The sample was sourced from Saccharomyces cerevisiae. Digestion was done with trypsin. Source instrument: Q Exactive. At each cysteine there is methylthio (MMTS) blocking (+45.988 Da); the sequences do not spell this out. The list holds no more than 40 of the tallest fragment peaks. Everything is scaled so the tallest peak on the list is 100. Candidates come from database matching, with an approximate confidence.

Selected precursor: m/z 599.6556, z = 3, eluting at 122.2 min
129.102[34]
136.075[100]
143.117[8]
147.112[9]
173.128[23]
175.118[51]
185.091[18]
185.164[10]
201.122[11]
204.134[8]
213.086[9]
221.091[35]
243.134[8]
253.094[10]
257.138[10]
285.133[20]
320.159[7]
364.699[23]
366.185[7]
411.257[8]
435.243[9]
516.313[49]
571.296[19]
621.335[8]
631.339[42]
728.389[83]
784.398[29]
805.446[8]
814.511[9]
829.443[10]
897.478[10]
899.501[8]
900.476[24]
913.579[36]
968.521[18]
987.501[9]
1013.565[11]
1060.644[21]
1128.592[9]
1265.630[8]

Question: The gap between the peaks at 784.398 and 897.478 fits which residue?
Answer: Peak-to-peak difference 113.080; matches leucine or isoleucine (L/I), residue mass 113.084.

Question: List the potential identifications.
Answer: YGVIVHDIATPN[+0.9840]LIDR
Assignment confidence: firm, 99%
Not ruled out: none

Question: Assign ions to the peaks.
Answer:
immonium Y: 136.08
y(1): 175.12
internal-PN[+0.9840]-CO: 185.09
internal-PN[+0.9840]: 213.09
b(2): 221.09
internal-HD: 253.09
b(3): 320.16
y(6)^2+: 364.70
y(4): 516.31
y(5): 631.34
y(6): 728.39
b(7): 784.40
y(7): 829.44
b(8): 897.48
y(8): 900.48
b(9): 968.52
y(9): 1013.57
y(10): 1128.59
y(11): 1265.63

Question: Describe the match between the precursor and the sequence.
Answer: The m/z calculates to 599.6562, so the error is -1.0 ppm.